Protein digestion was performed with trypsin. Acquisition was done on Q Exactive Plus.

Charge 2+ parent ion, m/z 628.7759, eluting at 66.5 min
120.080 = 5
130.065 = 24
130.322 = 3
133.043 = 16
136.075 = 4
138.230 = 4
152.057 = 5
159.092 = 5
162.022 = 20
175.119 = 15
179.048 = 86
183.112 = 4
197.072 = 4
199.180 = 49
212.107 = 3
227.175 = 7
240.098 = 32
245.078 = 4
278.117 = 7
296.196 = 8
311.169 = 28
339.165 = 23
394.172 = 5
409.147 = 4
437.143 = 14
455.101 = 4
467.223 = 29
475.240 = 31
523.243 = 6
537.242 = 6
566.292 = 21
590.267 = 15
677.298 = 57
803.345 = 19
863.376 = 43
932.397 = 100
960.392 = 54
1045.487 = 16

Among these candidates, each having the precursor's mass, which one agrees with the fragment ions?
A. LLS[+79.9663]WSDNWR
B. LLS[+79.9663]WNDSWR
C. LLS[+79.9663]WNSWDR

Answer: A, LLS[+79.9663]WSDNWR. Totals of matched b and y ions: 7 for A, 5 for B and 5 for C.

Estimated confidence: 0.99
Peak assignments: 175.12 [y1]; 475.24 [y3]; 590.27 [y4]; 677.30 [y5]; 863.38 [y6]; 227.18 [b2]; 394.17 [b3]; 932.40 [y7-H3PO4]; 1045.49 [y8-H3PO4]; 523.24 [y8-H3PO4(2+)]; 296.20 [b3-H3PO4]; 199.18 [a2]; 159.09 [immonium W]